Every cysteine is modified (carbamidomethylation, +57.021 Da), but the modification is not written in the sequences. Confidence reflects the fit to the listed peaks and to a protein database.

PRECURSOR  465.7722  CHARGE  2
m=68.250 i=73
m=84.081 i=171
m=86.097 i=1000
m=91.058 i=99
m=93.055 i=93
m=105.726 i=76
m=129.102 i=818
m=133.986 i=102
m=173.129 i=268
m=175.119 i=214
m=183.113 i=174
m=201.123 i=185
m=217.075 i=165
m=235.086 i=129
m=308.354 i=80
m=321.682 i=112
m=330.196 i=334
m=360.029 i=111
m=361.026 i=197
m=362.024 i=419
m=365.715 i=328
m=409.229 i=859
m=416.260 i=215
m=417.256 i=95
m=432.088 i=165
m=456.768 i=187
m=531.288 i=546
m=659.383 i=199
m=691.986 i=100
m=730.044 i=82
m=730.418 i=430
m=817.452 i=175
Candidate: LSAKDQLR (confidence 99%)
Modifications: none
Precursor error: +0.4 ppm
Intensity explained: 66%
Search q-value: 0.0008
Observed mass: 929.530 Da
Stretches of unproven order: Q6-L7
Identified fragments: 175.119 y1, 416.260 y3, 531.288 y4, 659.383 y5, 330.196 y5^2, 730.418 y6, 365.715 y6^2, 817.452 y7, 409.229 y7^2, 201.123 b2, 321.682 y5-NH3^2, 183.113 b2-H2O, 173.129 a2, 456.768 prec-H2O^2, 84.081 immonium K-NH3, 86.097 immonium L/I

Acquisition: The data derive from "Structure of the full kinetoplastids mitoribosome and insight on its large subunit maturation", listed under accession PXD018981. Organisms in this study: Leishmania tarentolae and Trypanosoma cruzi cruzi. Cleaved with trypsin. The peptides were measured on Q Exactive.